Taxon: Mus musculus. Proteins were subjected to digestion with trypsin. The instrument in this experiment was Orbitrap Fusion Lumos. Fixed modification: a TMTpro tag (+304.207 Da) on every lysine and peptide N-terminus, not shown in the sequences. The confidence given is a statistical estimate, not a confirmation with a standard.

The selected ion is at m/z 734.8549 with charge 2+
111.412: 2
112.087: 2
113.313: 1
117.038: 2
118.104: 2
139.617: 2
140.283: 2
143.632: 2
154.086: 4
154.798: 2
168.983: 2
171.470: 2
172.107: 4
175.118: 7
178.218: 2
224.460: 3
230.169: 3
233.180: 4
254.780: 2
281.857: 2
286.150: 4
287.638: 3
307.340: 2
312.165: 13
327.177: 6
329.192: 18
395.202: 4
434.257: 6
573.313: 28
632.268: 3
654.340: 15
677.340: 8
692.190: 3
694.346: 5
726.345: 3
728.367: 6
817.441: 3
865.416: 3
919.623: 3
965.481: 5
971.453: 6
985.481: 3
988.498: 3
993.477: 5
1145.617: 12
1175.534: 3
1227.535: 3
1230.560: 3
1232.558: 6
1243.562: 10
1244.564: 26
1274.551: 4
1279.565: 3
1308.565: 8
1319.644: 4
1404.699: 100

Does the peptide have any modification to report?
Yes, specifically oxidation on M7.

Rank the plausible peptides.
ENETSQM(ox)PGR (prob. 0.99)

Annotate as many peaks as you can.
immonium R-NH3 (112.09) | y1 (175.12) | y3-NH3 (312.17) | y3 (329.19) | b1 (434.26) | b3 (677.34) | precursor-NH3++ (726.35) | y7-CH4SO (728.37) | b5 (865.42) | a6 (965.48) | y9-CH4SO (971.45) | b6 (993.48)